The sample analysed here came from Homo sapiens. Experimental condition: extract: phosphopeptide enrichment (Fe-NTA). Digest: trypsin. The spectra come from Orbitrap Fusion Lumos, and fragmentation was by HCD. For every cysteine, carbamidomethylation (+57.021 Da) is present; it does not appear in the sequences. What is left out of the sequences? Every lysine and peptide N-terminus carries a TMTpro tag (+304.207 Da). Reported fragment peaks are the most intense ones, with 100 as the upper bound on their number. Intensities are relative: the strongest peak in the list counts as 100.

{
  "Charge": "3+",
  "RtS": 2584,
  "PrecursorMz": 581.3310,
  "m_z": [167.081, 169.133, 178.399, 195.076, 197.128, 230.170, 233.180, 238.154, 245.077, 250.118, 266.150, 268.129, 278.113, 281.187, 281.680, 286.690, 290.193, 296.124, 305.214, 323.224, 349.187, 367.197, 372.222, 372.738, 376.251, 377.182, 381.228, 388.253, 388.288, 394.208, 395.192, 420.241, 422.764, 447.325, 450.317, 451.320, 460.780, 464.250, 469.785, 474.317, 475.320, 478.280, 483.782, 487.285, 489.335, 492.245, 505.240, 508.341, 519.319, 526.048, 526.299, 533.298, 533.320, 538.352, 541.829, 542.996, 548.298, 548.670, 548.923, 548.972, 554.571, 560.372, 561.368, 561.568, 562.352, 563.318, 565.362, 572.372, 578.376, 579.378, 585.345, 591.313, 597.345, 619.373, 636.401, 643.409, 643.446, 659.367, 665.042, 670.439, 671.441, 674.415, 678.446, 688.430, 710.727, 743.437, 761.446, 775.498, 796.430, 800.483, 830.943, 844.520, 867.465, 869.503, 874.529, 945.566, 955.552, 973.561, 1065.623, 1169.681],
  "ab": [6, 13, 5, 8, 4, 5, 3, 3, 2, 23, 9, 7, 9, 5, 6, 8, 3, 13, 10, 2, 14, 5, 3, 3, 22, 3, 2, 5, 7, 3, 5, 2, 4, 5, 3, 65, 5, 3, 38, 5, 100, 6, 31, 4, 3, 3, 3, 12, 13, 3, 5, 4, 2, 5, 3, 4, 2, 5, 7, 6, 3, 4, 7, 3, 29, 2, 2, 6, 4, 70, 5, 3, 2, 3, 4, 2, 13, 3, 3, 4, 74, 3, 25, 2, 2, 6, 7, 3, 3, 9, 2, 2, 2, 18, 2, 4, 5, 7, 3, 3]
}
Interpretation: AVPVES(ph)PVQK - almost certain, 99%
Precursor error: +2.3 ppm | Matched intensity: 56% | Bond coverage: 9 of 9 | Species: Homo sapiens | Neutral mass: 1740.971 Da
Assigned peaks: int. VP-CO (169.133), int. VP (197.128), y2-NH3++ (281.680), y2++ (290.193), whole tag (305.214), b1+ (376.251), y4++ (388.253), y5-H3PO4++ (422.764), a2+ (447.325), y1+ (451.320), b2+ (475.320), y6-H3PO4++ (487.285), precursor-H3PO4+++ (548.670), y2-H2O+ (561.368), y2-NH3+ (562.352), b3+ (572.372), y2+ (579.378), y8-H3PO4++ (585.345), a4+ (643.446), b4+ (671.441), y3+ (678.446), y4+ (775.498), b5+ (800.483), y5-H3PO4+ (844.520), b6-H3PO4+ (869.503), y6-H3PO4+ (973.561), b8-H3PO4+ (1065.623), y8-H3PO4+ (1169.681)